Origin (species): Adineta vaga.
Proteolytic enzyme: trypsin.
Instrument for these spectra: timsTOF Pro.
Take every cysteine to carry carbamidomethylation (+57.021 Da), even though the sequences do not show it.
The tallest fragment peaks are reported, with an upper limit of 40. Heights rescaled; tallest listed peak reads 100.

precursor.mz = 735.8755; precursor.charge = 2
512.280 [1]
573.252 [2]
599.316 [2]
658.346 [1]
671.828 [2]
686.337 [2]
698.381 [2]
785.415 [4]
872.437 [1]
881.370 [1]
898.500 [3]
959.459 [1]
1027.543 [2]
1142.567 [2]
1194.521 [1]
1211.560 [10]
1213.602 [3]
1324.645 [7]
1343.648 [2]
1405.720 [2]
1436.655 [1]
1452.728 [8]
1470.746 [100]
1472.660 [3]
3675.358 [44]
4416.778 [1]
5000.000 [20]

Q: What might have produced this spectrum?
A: KEADELSVSHDIK [near certain]

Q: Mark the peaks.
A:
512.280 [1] [y4+]
573.252 [2] [b5+]
599.316 [2] [y5+]
658.346 [1] [unassigned]
671.828 [2] [y12++]
686.337 [2] [b6+]
698.381 [2] [y6+]
785.415 [4] [y7+]
872.437 [1] [b8+]
881.370 [1] [unassigned]
898.500 [3] [y8+]
959.459 [1] [b9+]
1027.543 [2] [y9+]
1142.567 [2] [y10+]
1194.521 [1] [b11-NH3+]
1211.560 [10] [b11+]
1213.602 [3] [y11+]
1324.645 [7] [b12+]
1343.648 [2] [unassigned]
1405.720 [2] [unassigned]
1436.655 [1] [unassigned]
1452.728 [8] [unassigned]
1470.746 [100] [p+]
1472.660 [3] [unassigned]
3675.358 [44] [unassigned]
4416.778 [1] [unassigned]
5000.000 [20] [unassigned]

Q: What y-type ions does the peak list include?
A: y4, y5, y6, y7, y8, y9, y10, y11 and y12.

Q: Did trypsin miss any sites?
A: Number missed: 1, directly after K1.

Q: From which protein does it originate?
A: RNA helicase (EDS130_LOCUS4248, A0A813RS35, Adineta ricciae), residues 309 to 321 (shared; other genes: 6).

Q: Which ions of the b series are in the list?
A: b5, b6, b8, b9, b11 and b12.